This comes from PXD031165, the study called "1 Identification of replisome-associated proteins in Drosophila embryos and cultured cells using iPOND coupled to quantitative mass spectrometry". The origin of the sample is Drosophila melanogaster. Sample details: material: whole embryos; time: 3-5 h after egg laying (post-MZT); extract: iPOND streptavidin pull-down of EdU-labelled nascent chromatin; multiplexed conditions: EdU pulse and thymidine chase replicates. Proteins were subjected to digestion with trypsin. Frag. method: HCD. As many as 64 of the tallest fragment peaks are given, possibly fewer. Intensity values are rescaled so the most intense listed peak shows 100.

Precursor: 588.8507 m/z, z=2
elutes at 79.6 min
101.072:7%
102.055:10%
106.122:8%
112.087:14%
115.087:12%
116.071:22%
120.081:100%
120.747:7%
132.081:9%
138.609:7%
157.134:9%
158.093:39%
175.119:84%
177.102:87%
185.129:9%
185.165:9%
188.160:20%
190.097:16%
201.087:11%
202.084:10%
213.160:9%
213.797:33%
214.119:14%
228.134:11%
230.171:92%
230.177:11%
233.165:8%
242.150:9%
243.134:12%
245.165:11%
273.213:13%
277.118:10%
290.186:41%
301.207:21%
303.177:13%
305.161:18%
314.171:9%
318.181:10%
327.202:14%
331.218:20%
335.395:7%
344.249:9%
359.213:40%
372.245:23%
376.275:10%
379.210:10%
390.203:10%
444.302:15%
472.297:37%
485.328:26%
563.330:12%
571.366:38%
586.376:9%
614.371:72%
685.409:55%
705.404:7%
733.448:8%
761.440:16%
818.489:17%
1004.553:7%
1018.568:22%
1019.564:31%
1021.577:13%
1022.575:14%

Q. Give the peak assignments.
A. Imm-E at 102.055; Imm-R-17 at 112.087; Imm-F at 120.081; y1-17 at 158.093; y1 at 175.119; cleaved tag at 230.171; y2-17 at 305.161; int LGF at 318.181; int LVN at 327.202; a1 at 331.218; b1 at 359.213; y3 at 379.210; a2 at 444.302; b2 at 472.297; b3 at 571.366; b4 at 685.409; y6 at 705.404; y7 at 818.489

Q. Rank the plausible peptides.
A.
#1 [+229.1629]-ELVNLGFR - 98%

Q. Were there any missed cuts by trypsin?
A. None present.

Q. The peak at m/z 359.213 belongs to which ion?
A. Assignment for m/z 359.213: b1, i.e. the first residue (E), charge 1+.